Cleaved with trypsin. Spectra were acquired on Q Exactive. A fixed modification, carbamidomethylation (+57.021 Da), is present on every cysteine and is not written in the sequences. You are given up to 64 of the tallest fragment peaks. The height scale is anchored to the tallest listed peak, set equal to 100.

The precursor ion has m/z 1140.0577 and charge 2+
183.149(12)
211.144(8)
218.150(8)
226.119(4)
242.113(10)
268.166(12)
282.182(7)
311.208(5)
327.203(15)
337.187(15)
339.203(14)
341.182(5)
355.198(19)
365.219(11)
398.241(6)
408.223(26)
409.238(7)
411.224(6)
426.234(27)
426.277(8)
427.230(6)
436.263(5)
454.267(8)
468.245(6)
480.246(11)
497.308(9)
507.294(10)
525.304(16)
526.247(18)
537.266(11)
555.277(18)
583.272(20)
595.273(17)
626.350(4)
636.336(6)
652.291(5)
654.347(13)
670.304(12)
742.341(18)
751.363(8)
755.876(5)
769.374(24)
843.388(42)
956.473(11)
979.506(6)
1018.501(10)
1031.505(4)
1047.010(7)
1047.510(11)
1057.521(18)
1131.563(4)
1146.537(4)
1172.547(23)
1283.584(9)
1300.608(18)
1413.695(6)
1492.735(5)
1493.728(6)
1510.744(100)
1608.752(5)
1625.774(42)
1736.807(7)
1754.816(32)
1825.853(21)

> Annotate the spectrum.
internal PL-CO (183.149), internal PL (211.144), y2 (218.150), b3-H2O (226.119), internal SGP (242.113), internal GPL (268.166), internal PLA (282.182), internal PIQ (339.203), b4 (341.182), internal SGPL (355.198), y3 (365.219), internal PLAE (411.224), a5 (426.277), b5 (454.267), y4 (480.246), a6 (497.308), b6-H2O (507.294), b6 (525.304), internal PLAED (526.247), internal PIQDT (555.277), y5 (595.273), a7 (626.350), b7-H2O (636.336), b7 (654.347), y6 (742.341), b8-H2O (751.363), y13^2 (755.876), b8 (769.374), y7 (843.388), y8 (956.473), b10 (979.506), y18^2 (1018.501), y19^2 (1047.010), y19^2 iso1 (1047.510), y9 (1057.521), y10 (1172.547), y11-NH3 (1283.584), y11 (1300.608), y12 (1413.695), y13-H2O (1492.735), y13-NH3 (1493.728), y13 (1510.744), y14-NH3 (1608.752), y14 (1625.774), y15-H2O (1736.807), y15 (1754.816), y16 (1825.853)

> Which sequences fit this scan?
1. VSGPLAEDPIQDTITFDDFAK, probability 0.99

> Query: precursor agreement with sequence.
The error is +0.1 ppm relative to the theoretical m/z of 1140.0575.

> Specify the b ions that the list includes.
b4, b5, b6, b7, b8 and b10.